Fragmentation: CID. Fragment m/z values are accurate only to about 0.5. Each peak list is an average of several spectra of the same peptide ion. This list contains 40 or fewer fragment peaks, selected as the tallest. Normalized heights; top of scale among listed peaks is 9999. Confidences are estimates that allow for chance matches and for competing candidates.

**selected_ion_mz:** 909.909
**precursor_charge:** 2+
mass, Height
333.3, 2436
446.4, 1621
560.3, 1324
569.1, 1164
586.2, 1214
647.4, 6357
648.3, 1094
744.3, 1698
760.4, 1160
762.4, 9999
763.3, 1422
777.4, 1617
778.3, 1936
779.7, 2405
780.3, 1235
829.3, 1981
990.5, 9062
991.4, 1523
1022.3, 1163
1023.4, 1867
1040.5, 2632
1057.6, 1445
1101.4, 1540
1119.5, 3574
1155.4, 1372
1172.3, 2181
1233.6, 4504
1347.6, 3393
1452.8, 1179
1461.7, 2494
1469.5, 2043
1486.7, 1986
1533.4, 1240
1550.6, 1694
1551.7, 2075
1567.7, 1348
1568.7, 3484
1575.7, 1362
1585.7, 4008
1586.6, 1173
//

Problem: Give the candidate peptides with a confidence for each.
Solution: DQNNNNEDLDSNLVSK [99%]

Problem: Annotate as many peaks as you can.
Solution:
333.3  y3
446.4  y4
560.3  y5
647.4  y6
762.4  y7
990.5  y9
1119.5  y10
1233.6  y11
1347.6  y12
1461.7  y13
1575.7  y14
586.2  b5
829.3  b7
1172.3  b10
1486.7  b13
1585.7  b14
744.3  y7-H2O
569.1  b5-NH3
1155.4  b10-NH3
1469.5  b13-NH3
1567.7  b14-H2O
1568.7  b14-NH3
648.3  y6 isotope
763.3  y7 isotope
991.4  y9 isotope
1586.6  b14 isotope

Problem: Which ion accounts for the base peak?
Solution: Identity of m/z 762.4: y7 - the last 7 residues (DSNLVSK), charge 1+.

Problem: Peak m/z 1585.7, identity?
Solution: m/z 1585.7: b14, the first 14 residues (DQNNNNEDLDSNLV), charge 1+.

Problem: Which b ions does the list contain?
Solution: b5, b7, b10, b13 and b14.